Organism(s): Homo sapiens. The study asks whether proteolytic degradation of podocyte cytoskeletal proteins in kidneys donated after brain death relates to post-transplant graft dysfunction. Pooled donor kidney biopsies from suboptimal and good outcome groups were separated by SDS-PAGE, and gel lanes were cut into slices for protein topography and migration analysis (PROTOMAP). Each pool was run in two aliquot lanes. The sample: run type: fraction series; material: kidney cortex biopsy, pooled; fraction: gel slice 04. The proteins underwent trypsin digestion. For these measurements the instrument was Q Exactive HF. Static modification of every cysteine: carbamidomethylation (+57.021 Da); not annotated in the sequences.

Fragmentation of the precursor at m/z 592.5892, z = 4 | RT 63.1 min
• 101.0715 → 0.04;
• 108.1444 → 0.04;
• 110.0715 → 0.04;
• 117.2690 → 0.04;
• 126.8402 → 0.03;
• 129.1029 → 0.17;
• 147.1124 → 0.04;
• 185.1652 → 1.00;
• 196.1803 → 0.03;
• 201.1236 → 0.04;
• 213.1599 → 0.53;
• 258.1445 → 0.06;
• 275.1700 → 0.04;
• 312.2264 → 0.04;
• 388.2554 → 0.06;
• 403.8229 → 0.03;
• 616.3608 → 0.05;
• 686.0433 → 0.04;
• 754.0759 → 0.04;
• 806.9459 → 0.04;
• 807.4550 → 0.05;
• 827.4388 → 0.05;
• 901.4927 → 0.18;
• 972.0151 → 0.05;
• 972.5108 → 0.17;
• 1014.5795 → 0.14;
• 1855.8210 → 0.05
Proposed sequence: VLVLSQDYGKHLLGVEDLLQK, confident
PTMs: none; Molecular formula: C108H179N27O32; Calculated monoisotopic mass: 2366.3209 Da; Precursor mass error: +2.8 ppm; Explained intensity: 86%; Cleavages seen: 10 of 20; Protein: Spectrin beta chain, non-erythrocytic 1 (SPTBN1, Q01082); Organism: Homo sapiens; Neutral mass: 2366.328 Da; Order not fixed by the main ion series: V1-L2, S5-D7, Y8-L12, G14-E16, D17-L18
What each peak is: a2 at 185.1652, b2 at 213.1599, y8 at 901.4927, y1-H2O at 129.1029, y9 at 1014.5795, y3 at 388.2554, y2-NH3 at 258.1445, y7-NH3 at 827.4388, y14²⁺ M+1 at 807.4550, y17²⁺ at 972.0151, y5 at 616.3608, y18³⁺ at 686.0433, y2 at 275.1700, int. LS at 201.1236, y14²⁺ at 806.9459, imm. H at 110.0715, y1 at 147.1124, b3 at 312.2264, imm. Q at 101.0715